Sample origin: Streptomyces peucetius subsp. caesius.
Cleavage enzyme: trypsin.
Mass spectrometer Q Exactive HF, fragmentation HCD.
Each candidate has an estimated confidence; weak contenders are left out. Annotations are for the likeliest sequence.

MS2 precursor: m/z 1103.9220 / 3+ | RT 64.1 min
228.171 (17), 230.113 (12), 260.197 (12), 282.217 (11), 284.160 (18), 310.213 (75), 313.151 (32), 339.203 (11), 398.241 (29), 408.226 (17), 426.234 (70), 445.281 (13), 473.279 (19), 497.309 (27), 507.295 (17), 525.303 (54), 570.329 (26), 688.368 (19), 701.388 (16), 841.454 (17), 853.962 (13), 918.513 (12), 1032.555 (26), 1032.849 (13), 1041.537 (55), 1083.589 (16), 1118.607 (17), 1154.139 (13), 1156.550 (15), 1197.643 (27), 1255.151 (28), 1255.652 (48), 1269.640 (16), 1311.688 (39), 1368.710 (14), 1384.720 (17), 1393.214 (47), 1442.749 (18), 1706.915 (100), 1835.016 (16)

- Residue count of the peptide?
  30 amino acid residues.

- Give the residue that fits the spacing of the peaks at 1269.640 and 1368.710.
  Between the peaks lies a gap of 99.070, matching valine (V), for which the residue mass is 99.068.

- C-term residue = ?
  Lysine, K.

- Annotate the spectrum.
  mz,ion
260.197,y(2) +LK
570.329,y(4) +FY
841.454,y(6) +RD
1041.537,y(8) +AE
1156.550,y(9) +D
1269.640,y(10) +L
1368.710,y(11) +V
1706.915,y(14) +PLQ
853.962,y(14) 2+
1835.016,y(15) +K
1032.555,y(17) 2+ +TQ
1118.607,y(19) 2+ +AT
1154.139,y(20) 2+ +A
1197.643,y(21) 2+ +S
1255.151,y(22) 2+ +D
1311.688,y(23) 2+ +L
1393.214,y(24) 2+ +Y
1442.749,y(25) 2+ +V
313.151,b(4)
426.234,b(5) +L
525.303,b(6) +V
688.368,b(7) +Y
1384.720,y(24)-NH3 2+
408.226,b(5)-H2O
507.295,b(6)-H2O
398.241,a(5)
497.309,a(6)
230.113,internal-TQ
310.213,internal-PLV
339.203,internal-PLQ
473.279,internal-PLVY
701.388,internal-PLVYLD
1255.652,y(22) 2+ isotope

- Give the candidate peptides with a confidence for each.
  SGAPLVYLDSAATTQKPLQVLDAERDFYLK
Confidence: 99%

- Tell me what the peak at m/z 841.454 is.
  The m/z 841.454 peak is y(6), meaning the last 6 residues (RDFYLK), charge 1+.

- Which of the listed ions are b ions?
  b4, b5, b6 and b7.

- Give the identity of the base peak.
  For m/z 1706.915, the assignment is y(14): the last 14 residues (PLQVLDAERDFYLK), charge 1+.